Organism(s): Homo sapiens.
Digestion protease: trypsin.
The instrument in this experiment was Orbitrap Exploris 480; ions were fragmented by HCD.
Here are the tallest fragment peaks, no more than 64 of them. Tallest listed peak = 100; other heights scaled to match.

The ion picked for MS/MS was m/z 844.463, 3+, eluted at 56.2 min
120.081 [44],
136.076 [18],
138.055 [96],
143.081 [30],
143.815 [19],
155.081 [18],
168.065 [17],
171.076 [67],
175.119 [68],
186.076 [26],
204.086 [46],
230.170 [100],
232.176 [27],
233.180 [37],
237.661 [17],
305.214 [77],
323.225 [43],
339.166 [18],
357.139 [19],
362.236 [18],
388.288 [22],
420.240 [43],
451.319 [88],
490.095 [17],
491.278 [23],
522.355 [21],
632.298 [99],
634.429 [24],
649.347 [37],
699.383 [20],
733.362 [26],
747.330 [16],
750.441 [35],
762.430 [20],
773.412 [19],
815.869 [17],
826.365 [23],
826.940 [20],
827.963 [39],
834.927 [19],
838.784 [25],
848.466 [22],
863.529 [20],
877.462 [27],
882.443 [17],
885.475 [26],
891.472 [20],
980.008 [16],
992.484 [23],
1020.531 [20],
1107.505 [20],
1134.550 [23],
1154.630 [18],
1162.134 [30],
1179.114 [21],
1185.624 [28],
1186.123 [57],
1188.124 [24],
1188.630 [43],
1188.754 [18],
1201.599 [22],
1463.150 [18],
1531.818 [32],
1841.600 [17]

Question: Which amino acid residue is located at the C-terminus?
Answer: K, lysine.

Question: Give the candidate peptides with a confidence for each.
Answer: (tmtpro)-TENLN(deam)DDEK(tmtpro)LNNAK(tmtpro) - secure, 99%

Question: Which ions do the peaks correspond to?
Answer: 305.21 -> cleaved tag, 451.32 -> y1, 522.36 -> y2, 649.35 -> b3, 750.44 -> y4, 762.43 -> b4, 827.96 -> y9²⁺, 834.93 -> b9²⁺, 838.78 -> p-NH3³⁺, 863.53 -> y5, 877.46 -> b5, 885.48 -> y10²⁺, 891.47 -> b10²⁺, 992.48 -> b6, 1107.51 -> b7

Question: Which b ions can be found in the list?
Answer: b3, b4, b5, b6, b7, b9 and b10.

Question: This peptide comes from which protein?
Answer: Plastin-2 (LCP1, P13796), residues 571 to 584.

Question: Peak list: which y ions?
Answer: y1, y2, y4, y5, y9 and y10.